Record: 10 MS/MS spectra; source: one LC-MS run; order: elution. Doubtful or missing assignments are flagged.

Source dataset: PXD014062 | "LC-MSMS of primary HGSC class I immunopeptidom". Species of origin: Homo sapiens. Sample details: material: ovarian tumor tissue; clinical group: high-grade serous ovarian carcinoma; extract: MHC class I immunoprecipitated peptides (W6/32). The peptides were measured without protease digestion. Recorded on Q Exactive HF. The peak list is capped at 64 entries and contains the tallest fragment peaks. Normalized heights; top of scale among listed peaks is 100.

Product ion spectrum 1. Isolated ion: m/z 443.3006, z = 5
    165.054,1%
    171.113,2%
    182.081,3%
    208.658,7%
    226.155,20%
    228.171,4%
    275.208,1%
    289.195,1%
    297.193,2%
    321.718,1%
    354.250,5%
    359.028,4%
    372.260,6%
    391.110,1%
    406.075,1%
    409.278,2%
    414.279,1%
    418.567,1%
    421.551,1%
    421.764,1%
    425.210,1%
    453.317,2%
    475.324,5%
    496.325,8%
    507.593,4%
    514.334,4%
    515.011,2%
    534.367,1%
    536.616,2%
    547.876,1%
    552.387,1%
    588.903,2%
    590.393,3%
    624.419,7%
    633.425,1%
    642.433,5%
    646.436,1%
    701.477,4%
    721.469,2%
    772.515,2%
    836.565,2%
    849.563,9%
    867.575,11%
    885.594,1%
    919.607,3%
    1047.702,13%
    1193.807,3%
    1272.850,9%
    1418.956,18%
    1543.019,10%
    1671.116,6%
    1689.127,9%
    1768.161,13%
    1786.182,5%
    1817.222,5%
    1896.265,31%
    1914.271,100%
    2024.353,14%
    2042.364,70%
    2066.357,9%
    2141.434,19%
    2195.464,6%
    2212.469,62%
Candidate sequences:
  AVKPKAAKPKVVKPKKAAPKK: 99%
Molecular formula: C104H190N30O22; Calculated monoisotopic mass: 2211.4671 Da; Precursor error: -0.2 ppm; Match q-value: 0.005; Protein: Histone H1.2 (H1-2, P16403); Residues: 192-212; Taxon: Homo sapiens
Labelled peaks:
    165.054,1% ?
    171.113,2% b2
    182.081,3% ?
    208.658,7% ?
    226.155,20% KP internal
    228.171,4% VK internal
    275.208,1% y2
    289.195,1% b6-H2O(2+)
    297.193,2% PKA internal
    321.718,1% y6(2+)
    354.250,5% y3-H2O
    359.028,4% ?
    372.260,6% y3
    391.110,1% ?
    406.075,1% ?
    409.278,2% y19(5+)
    414.279,1% ?
    418.567,1% ?
    421.551,1% ?
    421.764,1% ?
    425.210,1% ?
    453.317,2% VKPK internal
    475.324,5% ?
    496.325,8% PKAAK internal
    507.593,4% ?
    514.334,4% y5
    515.011,2% ?
    534.367,1% ?
    536.616,2% ?
    547.876,1% y10(2+)
    552.387,1% PKVVK internal
    588.903,2% ?
    590.393,3% ?
    624.419,7% ?
    633.425,1% ?
    642.433,5% y6
    646.436,1% ?
    701.477,4% ?
    721.469,2% ?
    772.515,2% ?
    836.565,2% ?
    849.563,9% ?
    867.575,11% y8
    885.594,1% b17(2+)
    919.607,3% ?
    1047.702,13% ?
    1193.807,3% y11
    1272.850,9% ?
    1418.956,18% y13
    1543.019,10% ?
    1671.116,6% ?
    1689.127,9% y16
    1768.161,13% ?
    1786.182,5% ?
    1817.222,5% y17
    1896.265,31% ?
    1914.271,100% y18
    2024.353,14% ?
    2042.364,70% y19
    2066.357,9% b20
    2141.434,19% y20
    2195.464,6% ?
    2212.469,62% precursor

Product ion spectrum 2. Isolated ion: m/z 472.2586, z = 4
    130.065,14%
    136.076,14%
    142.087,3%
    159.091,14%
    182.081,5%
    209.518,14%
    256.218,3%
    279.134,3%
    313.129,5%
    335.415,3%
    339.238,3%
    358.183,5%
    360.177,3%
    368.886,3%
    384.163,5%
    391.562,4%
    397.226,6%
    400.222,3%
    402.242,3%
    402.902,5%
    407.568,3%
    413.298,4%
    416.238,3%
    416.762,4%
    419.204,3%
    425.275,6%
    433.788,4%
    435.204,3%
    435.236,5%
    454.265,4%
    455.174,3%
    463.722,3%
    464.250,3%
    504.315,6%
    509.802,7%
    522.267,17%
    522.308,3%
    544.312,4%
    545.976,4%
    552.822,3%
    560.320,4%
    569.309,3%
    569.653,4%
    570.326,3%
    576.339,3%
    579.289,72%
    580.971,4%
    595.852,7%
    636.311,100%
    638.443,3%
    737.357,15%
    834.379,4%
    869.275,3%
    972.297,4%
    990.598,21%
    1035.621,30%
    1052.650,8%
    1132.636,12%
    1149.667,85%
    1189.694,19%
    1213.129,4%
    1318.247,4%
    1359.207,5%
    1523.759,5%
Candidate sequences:
  KKRPKPGGWNTGGSRYP: 99%
Molecular formula: C84H132N28O22; Calculated monoisotopic mass: 1885.0071 Da; Precursor error: -1.0 ppm; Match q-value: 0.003; Protein: Major prion protein (PRNP, P04156); Residues: 23-39; Taxon: Homo sapiens
Labelled peaks:
    130.065,14% ?
    136.076,14% imm Y
    142.087,3% ?
    159.091,14% imm W
    182.081,5% ?
    209.518,14% ?
    256.218,3% ?
    279.134,3% y2
    313.129,5% ?
    335.415,3% ?
    339.238,3% ?
    358.183,5% GGSR internal
    360.177,3% y7-H2O(2+)
    368.886,3% ?
    384.163,5% ?
    391.562,4% ?
    397.226,6% ?
    400.222,3% ?
    402.242,3% ?
    402.902,5% ?
    407.568,3% ?
    413.298,4% b3
    416.238,3% ?
    416.762,4% b8-NH3(2+)
    419.204,3% ?
    425.275,6% b8(2+)
    433.788,4% ?
    435.204,3% ?
    435.236,5% y3
    454.265,4% ?
    455.174,3% ?
    463.722,3% ?
    464.250,3% ?
    504.315,6% ?
    509.802,7% b9-NH3(2+)
    522.267,17% y4
    522.308,3% ?
    544.312,4% ?
    545.976,4% ?
    552.822,3% ?
    560.320,4% ?
    569.309,3% ?
    569.653,4% ?
    570.326,3% ?
    576.339,3% ?
    579.289,72% y5
    580.971,4% ?
    595.852,7% ?
    636.311,100% y6
    638.443,3% b5
    737.357,15% y7
    834.379,4% y8-NH3
    869.275,3% ?
    972.297,4% ?
    990.598,21% ?
    1035.621,30% b9
    1052.650,8% ?
    1132.636,12% b10-NH3
    1149.667,85% b10
    1189.694,19% ?
    1213.129,4% ?
    1318.247,4% ?
    1359.207,5% ?
    1523.759,5% ?

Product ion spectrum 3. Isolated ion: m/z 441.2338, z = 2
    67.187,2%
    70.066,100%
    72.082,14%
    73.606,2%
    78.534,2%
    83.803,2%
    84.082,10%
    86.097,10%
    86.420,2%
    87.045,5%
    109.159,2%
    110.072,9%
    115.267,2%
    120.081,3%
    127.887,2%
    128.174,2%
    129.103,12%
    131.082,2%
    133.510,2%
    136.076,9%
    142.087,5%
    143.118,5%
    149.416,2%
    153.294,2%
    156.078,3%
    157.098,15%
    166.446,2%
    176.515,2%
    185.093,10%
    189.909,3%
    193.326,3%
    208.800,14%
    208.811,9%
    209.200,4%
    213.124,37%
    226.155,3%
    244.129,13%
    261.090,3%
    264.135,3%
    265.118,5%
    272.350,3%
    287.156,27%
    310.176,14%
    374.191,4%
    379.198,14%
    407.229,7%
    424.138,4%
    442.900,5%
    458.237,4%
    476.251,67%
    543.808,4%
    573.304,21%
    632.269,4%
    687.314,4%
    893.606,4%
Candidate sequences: unidentified

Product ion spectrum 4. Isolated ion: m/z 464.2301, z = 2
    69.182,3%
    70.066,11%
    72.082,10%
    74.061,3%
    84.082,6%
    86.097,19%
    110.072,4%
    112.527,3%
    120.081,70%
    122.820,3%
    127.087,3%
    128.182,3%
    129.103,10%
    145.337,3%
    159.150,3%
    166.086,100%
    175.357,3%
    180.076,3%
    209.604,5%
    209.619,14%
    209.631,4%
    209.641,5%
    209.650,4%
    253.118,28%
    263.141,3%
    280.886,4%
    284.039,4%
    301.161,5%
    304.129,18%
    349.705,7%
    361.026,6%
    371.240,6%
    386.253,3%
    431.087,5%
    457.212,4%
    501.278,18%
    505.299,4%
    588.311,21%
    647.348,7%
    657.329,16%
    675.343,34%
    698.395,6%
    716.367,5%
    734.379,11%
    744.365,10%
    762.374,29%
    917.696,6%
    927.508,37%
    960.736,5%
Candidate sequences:
  GSRISSSSF: 90%
Molecular formula: C38H62N12O15; Calculated monoisotopic mass: 926.4458 Da; Precursor error: -0.1 ppm; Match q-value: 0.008; Protein: Keratin, type II cytoskeletal 8 (KRT8, P05787); Residues: 30-38; Taxon: Homo sapiens
Labelled peaks:
    69.182,3% ?
    70.066,11% ?
    72.082,10% ?
    74.061,3% ?
    84.082,6% ?
    86.097,19% imm L/I
    110.072,4% ?
    112.527,3% ?
    120.081,70% imm F
    122.820,3% ?
    127.087,3% ?
    128.182,3% ?
    129.103,10% ?
    145.337,3% ?
    159.150,3% ?
    166.086,100% y1
    175.357,3% ?
    180.076,3% ?
    209.604,5% ?
    209.619,14% ?
    209.631,4% ?
    209.641,5% ?
    209.650,4% ?
    253.118,28% y2
    263.141,3% ?
    280.886,4% ?
    284.039,4% ?
    301.161,5% b3
    304.129,18% ?
    349.705,7% ?
    361.026,6% ?
    371.240,6% ?
    386.253,3% ?
    431.087,5% ?
    457.212,4% ?
    501.278,18% b5
    505.299,4% ?
    588.311,21% b6
    647.348,7% a7
    657.329,16% b7-H2O
    675.343,34% b7
    698.395,6% ?
    716.367,5% ?
    734.379,11% a8
    744.365,10% b8-H2O
    762.374,29% b8
    917.696,6% ?
    927.508,37% ?
    960.736,5% ?

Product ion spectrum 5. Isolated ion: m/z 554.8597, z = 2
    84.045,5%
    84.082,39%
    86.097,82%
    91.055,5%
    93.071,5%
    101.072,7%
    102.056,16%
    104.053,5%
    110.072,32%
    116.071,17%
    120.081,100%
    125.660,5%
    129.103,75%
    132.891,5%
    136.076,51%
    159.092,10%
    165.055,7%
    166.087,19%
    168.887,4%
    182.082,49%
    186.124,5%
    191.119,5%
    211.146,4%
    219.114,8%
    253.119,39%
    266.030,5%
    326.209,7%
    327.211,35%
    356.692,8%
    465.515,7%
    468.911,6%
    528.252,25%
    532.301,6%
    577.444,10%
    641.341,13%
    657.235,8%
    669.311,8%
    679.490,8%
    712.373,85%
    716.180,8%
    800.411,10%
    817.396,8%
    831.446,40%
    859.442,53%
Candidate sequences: no peptide assigned

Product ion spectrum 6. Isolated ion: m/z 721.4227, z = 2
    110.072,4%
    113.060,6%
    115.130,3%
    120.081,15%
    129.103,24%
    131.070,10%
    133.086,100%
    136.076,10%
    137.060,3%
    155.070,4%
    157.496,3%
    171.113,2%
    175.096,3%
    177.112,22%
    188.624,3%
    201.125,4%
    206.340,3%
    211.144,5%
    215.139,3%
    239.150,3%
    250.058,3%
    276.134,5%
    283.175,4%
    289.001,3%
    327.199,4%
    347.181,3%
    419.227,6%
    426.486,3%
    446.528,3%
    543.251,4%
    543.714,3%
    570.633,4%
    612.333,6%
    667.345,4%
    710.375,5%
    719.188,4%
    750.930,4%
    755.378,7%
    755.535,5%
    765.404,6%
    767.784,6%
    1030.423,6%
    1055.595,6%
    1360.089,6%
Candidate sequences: none found

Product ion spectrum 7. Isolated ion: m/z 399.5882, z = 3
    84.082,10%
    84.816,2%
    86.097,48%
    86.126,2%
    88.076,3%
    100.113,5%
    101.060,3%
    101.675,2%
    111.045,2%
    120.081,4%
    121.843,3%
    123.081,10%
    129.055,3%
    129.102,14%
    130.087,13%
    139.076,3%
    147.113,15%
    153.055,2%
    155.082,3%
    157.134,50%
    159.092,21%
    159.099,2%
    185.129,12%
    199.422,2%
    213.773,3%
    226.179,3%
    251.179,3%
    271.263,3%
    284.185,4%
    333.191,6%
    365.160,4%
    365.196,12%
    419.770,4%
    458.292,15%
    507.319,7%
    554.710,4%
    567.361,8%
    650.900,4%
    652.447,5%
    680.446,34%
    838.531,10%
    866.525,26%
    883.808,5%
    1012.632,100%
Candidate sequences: no confident match

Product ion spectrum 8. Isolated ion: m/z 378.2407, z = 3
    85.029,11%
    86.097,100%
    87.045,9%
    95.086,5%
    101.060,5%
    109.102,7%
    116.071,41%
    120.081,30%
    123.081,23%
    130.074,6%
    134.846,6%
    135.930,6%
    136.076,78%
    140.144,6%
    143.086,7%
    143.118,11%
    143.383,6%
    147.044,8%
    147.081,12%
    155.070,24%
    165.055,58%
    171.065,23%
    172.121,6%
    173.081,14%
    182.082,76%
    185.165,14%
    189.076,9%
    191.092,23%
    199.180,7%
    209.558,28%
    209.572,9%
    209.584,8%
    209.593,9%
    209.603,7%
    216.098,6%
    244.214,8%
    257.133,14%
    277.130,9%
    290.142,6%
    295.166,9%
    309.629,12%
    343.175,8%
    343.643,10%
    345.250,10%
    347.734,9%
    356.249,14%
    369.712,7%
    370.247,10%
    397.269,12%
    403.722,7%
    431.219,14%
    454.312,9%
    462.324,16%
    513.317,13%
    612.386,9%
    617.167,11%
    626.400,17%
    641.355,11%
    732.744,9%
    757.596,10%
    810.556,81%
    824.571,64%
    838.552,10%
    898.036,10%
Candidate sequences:
  DRLKLLVLY: 90%
Molecular formula: C54H93N13O13; Calculated monoisotopic mass: 1131.7016 Da; Precursor error: -1.2 ppm; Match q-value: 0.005; Protein: Protein unc-45 homolog A (UNC45A, Q9H3U1); Residues: 818-826; Taxon: Homo sapiens
Labelled peaks:
    85.029,11% ?
    86.097,100% imm L/I
    87.045,9% ?
    95.086,5% ?
    101.060,5% ?
    109.102,7% ?
    116.071,41% ?
    120.081,30% ?
    123.081,23% ?
    130.074,6% ?
    134.846,6% ?
    135.930,6% ?
    136.076,78% imm Y
    140.144,6% ?
    143.086,7% ?
    143.118,11% ?
    143.383,6% ?
    147.044,8% ?
    147.081,12% ?
    155.070,24% ?
    165.055,58% ?
    171.065,23% ?
    172.121,6% ?
    173.081,14% ?
    182.082,76% y1
    185.165,14% ?
    189.076,9% ?
    191.092,23% ?
    199.180,7% ?
    209.558,28% ?
    209.572,9% ?
    209.584,8% ?
    209.593,9% ?
    209.603,7% ?
    216.098,6% ?
    244.214,8% ?
    257.133,14% ?
    277.130,9% ?
    290.142,6% ?
    295.166,9% y2
    309.629,12% ?
    343.175,8% ?
    343.643,10% ?
    345.250,10% ?
    347.734,9% ?
    356.249,14% ?
    369.712,7% ?
    370.247,10% b6(2+)
    397.269,12% ?
    403.722,7% ?
    431.219,14% ?
    454.312,9% ?
    462.324,16% ?
    513.317,13% b4
    612.386,9% ?
    617.167,11% ?
    626.400,17% b5
    641.355,11% ?
    732.744,9% ?
    757.596,10% ?
    810.556,81% a7
    824.571,64% ?
    838.552,10% b7
    898.036,10% ?

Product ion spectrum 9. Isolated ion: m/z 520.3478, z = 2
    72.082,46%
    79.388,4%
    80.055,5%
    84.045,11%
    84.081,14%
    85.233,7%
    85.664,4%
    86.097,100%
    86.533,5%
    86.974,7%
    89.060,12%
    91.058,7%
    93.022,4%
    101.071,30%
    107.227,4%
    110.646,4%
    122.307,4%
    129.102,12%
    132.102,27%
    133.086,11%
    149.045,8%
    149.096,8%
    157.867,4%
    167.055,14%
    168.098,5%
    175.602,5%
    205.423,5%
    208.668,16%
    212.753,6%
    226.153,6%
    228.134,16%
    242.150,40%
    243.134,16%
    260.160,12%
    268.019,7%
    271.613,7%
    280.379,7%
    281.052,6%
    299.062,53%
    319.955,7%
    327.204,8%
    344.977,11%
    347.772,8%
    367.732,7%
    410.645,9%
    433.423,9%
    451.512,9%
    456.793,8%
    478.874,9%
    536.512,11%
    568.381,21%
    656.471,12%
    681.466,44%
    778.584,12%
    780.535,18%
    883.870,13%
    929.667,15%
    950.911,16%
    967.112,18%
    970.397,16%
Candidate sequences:
  KLVNILVQL: 85%
Molecular formula: C49H90N12O12; Calculated monoisotopic mass: 1038.6801 Da; Precursor error: +0.9 ppm; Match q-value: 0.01; Protein: Dual E2 ubiquitin-conjugating enzyme/E3 ubiquitin-protein ligase BIRC6 (BIRC6, Q9NR09); Residues: 2924-2932; Taxon: Homo sapiens
Labelled peaks:
    72.082,46% imm V
    79.388,4% ?
    80.055,5% ?
    84.045,11% imm Q-NH3
    84.081,14% imm K-NH3
    85.233,7% ?
    85.664,4% ?
    86.097,100% imm L/I
    86.533,5% ?
    86.974,7% ?
    89.060,12% ?
    91.058,7% ?
    93.022,4% ?
    101.071,30% imm Q
    107.227,4% ?
    110.646,4% ?
    122.307,4% ?
    129.102,12% ?
    132.102,27% y1
    133.086,11% ?
    149.045,8% ?
    149.096,8% ?
    157.867,4% ?
    167.055,14% ?
    168.098,5% ?
    175.602,5% ?
    205.423,5% ?
    208.668,16% ?
    212.753,6% ?
    226.153,6% ?
    228.134,16% ?
    242.150,40% y2-H2O
    243.134,16% y2-NH3
    260.160,12% y2
    268.019,7% ?
    271.613,7% ?
    280.379,7% ?
    281.052,6% ?
    299.062,53% ?
    319.955,7% ?
    327.204,8% LVN internal
    344.977,11% ?
    347.772,8% ?
    367.732,7% ?
    410.645,9% ?
    433.423,9% ?
    451.512,9% ?
    456.793,8% ?
    478.874,9% ?
    536.512,11% ?
    568.381,21% b5
    656.471,12% ?
    681.466,44% b6
    778.584,12% ?
    780.535,18% b7
    883.870,13% ?
    929.667,15% ?
    950.911,16% ?
    967.112,18% ?
    970.397,16% ?

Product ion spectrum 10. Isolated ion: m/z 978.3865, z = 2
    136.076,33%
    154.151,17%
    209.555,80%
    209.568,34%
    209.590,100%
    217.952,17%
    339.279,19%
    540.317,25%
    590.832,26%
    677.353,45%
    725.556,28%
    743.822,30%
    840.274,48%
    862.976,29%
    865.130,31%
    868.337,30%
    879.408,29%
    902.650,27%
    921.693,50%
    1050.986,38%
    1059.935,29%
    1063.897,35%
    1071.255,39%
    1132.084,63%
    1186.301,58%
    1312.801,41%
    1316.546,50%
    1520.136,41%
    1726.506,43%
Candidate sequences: unidentified